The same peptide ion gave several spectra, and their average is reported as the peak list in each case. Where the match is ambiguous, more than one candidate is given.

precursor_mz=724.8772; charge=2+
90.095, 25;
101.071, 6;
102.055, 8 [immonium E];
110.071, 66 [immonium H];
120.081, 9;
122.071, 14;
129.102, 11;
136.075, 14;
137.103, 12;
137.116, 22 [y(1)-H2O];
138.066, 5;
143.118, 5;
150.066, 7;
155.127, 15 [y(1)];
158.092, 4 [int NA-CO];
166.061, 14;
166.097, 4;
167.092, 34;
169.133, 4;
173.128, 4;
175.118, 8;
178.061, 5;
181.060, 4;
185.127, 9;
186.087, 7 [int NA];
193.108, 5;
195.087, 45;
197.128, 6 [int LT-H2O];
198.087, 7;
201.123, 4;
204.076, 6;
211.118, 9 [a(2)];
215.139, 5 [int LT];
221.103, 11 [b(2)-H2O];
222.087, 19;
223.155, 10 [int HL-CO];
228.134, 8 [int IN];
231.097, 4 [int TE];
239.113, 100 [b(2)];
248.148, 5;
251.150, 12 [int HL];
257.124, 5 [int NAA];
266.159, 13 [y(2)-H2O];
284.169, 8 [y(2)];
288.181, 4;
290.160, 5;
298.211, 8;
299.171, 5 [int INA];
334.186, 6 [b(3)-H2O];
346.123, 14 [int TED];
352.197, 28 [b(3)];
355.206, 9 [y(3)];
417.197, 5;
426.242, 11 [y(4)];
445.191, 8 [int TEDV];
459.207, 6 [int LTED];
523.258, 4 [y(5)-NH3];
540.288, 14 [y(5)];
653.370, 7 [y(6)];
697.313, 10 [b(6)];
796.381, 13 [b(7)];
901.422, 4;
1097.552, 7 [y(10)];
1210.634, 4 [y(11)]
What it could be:
#1 THLTEDVINAAEK(+8): 99%
Modifications: a heavy SILAC label on K13 | Chemical formula: C55[13C]6H101N15[15N]2O23 | Calculated mass: 1447.7398 Da | Matched intensity: 60% | Source protein: D-3-phosphoglycerate dehydrogenase (serA, P0A9T0) | Residues: 63-75 | Taxon: Escherichia coli

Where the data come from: Organism of origin: Escherichia coli. Fragmentation by HCD.